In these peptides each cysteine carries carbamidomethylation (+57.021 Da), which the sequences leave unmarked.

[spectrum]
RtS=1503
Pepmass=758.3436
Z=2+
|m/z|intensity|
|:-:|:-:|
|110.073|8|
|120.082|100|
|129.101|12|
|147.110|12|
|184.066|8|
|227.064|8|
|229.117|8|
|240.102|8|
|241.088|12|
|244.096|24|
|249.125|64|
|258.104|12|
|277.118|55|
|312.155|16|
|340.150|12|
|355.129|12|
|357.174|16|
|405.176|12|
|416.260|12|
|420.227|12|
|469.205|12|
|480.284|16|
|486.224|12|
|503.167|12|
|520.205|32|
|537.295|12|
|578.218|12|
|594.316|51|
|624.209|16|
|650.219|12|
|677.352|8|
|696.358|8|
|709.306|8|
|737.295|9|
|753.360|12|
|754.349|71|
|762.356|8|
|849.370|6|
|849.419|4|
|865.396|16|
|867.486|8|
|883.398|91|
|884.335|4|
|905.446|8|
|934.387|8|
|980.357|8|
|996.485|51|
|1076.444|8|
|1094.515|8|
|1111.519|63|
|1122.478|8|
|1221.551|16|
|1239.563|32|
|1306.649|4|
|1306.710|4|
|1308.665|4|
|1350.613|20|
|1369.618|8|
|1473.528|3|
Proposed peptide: FEQDIECGGGYLK
Match confidence: 50%
Also possible: FEQDIECGGGYIK [50%]
Leucine and isoleucine cannot be told apart here.
Explained peaks, assuming the first: 147.11 [y1 +K], 480.28 [y4 +GYL], 537.30 [y5 +G], 594.32 [y6 +G], 754.35 [y7 +C], 883.40 [y8 +E], 996.49 [y9 +I], 1111.52 [y10 +D], 1239.56 [y11 +Q], 277.12 [b2 +FE], 405.18 [b3 +Q], 520.21 [b4 +D], 129.10 [y1-H2O], 865.40 [y8-H2O], 1221.55 [y11-H2O], 1350.61 [y12-H2O], 503.17 [b4-NH3], 249.13 [a2], 229.12 [DI internal], 357.17 [QDI internal], 120.08 [Imm-F]

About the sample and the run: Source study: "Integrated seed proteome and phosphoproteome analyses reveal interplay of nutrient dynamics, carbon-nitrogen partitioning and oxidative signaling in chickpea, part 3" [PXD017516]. The analysed material came from Cicer arietinum. Phosphoproteome study of chickpea seeds across three sequential developmental phases (nutrient synthesis, accumulation and utilization), spanning the photoheterotrophic developing seed to mature and germinating seeds. TiO2-enriched phosphopeptides from each phase were analysed in triplicate. The digestion used trypsin. Tandem mass spectra were obtained on TripleTOF 6600.